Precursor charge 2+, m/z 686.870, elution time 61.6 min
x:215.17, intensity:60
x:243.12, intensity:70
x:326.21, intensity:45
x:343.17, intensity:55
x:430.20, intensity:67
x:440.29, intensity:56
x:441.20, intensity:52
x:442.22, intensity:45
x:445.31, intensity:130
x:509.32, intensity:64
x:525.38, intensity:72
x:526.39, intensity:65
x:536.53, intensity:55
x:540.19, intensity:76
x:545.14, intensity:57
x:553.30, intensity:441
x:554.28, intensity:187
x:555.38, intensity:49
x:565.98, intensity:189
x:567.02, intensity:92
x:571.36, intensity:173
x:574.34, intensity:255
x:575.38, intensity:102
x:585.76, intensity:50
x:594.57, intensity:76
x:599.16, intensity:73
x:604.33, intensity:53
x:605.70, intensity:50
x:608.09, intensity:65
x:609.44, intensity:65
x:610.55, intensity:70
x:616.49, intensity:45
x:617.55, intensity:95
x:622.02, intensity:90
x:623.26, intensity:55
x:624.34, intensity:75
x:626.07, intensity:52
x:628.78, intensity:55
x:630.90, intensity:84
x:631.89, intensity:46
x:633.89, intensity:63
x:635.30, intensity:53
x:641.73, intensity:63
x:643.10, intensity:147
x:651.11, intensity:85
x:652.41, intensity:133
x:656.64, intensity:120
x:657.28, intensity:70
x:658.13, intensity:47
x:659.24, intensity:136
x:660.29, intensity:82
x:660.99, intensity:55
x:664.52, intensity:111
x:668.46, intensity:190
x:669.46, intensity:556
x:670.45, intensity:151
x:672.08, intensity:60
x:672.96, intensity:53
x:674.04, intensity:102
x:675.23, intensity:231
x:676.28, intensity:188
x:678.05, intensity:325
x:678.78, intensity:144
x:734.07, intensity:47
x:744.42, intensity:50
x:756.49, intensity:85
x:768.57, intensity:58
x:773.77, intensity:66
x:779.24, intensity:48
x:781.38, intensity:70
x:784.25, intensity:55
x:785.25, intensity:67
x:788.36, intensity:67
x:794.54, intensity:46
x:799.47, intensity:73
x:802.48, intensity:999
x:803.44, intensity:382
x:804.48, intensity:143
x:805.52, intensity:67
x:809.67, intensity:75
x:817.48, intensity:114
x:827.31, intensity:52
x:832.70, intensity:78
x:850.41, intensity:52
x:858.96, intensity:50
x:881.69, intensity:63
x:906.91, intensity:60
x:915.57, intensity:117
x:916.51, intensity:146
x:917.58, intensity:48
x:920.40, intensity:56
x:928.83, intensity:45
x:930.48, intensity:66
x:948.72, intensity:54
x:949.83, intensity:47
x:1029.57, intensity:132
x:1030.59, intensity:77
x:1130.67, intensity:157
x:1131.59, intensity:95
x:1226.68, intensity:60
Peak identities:
m/z 445.31: y4
m/z 574.34: y5
m/z 802.48: y7
m/z 915.57: y8
m/z 1029.57: y9
m/z 1130.67: y10
m/z 565.98: y10²⁺
m/z 571.36: b5
m/z 799.47: b7
m/z 326.21: b3-H2O
m/z 440.29: b4-H2O
m/z 553.30: b5-H2O
m/z 668.46: b6-H2O
m/z 781.38: b7-H2O
m/z 215.17: a2
m/z 430.20: a4
m/z 669.46: y6-H2O or b6-NH3
m/z 678.05: p-H2O²⁺
m/z 575.38: y5 13C
m/z 803.44: y7 13C
m/z 1030.59: y9 13C
m/z 1131.59: y10 13C
First choice: EITNIDIENALK - high
Mods: none
Molecular formula: C59H101N15O22
Monoisotopic mass: 1371.7246 Da
Matched intensity: 44%
Observed mass: 1371.725 Da
Order not shown by the fragments: E1-I2, D6-I7, N9-K12

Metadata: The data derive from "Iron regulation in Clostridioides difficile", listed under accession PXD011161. Biological source: Clostridioides difficile 050-P50-2011. Cells lysed by sonication in urea/thiourea/CHAPS buffer, acetone precipitation, SDS-PAGE with lanes cut into 10 slices, in-gel trypsin digestion; nanoLC (self-packed C18, 80 min acetic acid/acetonitrile gradient) on an Orbitrap Elite. Sample details: material: cells (cytoplasmic proteome); genotype: wild type; treatment: low iron; dose: 0.2 µM iron; time: exponential growth phase; medium: Clostridium difficile minimal medium (CDMM). The proteins were cleaved with trypsin. Run on LTQ Orbitrap Elite, fragmented with CID. Fragment tolerance: 0.5 m/z.